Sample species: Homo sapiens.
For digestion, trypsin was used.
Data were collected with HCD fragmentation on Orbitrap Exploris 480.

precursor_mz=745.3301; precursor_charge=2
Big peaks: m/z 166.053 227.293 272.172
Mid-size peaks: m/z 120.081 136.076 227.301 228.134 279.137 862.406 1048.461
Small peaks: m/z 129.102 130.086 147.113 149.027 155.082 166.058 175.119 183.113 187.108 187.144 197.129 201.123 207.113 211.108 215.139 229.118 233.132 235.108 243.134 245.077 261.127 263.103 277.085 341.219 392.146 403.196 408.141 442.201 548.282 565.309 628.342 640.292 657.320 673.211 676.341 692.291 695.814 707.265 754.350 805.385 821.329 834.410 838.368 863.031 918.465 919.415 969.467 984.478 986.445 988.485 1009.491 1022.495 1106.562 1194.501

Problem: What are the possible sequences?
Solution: VQLSNDFDEYIM[Oxidation] [secure]

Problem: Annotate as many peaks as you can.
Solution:
- 120.081: imm(F)
- 136.076: imm(Y)
- 166.053: y1
- 211.108: b2-NH3
- 215.139: y2-CH4SO
- 228.134: b2
- 261.127: y2-H2O
- 279.137: y2
- 341.219: b3
- 392.146: internal-FDE
- 408.141: internal-DEY
- 442.201: y3
- 640.292: b6-NH3
- 657.320: b6
- 919.415: b8
- 1048.461: b9
- 1194.501: b10-NH3

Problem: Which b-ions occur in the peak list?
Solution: b2, b3, b6, b8 and b9.

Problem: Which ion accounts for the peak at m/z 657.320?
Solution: What appears at m/z 657.320 is b6, namely the first 6 residues (VQLSND), charge 1+.

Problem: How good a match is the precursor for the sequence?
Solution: Calc. m/z 745.3294, error +0.9 ppm.

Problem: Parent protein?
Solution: Complement C3 (C3, P01024), residues 1552 to 1563.